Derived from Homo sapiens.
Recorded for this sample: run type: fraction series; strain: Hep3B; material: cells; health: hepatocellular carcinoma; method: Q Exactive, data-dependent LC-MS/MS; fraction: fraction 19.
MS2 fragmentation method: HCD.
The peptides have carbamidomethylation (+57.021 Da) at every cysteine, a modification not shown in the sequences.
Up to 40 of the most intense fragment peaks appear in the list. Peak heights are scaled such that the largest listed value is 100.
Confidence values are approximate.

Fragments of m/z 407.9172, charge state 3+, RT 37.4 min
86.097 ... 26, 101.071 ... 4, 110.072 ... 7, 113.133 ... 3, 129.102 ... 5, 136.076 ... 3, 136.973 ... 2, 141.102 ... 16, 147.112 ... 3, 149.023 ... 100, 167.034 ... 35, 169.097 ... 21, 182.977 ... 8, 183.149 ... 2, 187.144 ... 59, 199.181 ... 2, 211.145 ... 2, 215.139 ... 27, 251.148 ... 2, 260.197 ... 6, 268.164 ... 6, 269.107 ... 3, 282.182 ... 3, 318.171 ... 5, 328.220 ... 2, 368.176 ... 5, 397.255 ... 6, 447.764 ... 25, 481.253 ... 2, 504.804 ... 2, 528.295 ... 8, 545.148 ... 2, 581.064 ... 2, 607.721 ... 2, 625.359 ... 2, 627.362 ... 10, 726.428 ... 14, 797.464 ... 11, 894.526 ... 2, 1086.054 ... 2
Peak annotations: 147.112 [y1 +K], 260.197 [y2 +L], 397.255 [y3 +H], 528.295 [y4 +M], 627.362 [y5 +V], 726.428 [y6 +V], 797.464 [y7 +A], 894.526 [y8 +P], 447.764 [y8++], 215.139 [b2 +TL], 328.220 [b3 +L], 129.102 [y1-H2O], 187.144 [a2], 141.102 [internal PA-CO], 169.097 [internal PA], 183.149 [internal LP-CO], 211.145 [internal LP], 251.148 [internal HL], 268.164 [internal PAV], 269.107 [internal MH], 282.182 [internal LPA], 368.176 [internal VMH], 86.097 [immonium L/I], 110.072 [immonium H]
Candidate: TLLPAVVMHLK - 99%
PTMs: none | Calculated monoisotopic mass: 1220.7315 Da | Precursor neutral mass: 1220.730 Da | Order not shown by the fragments: T1-L2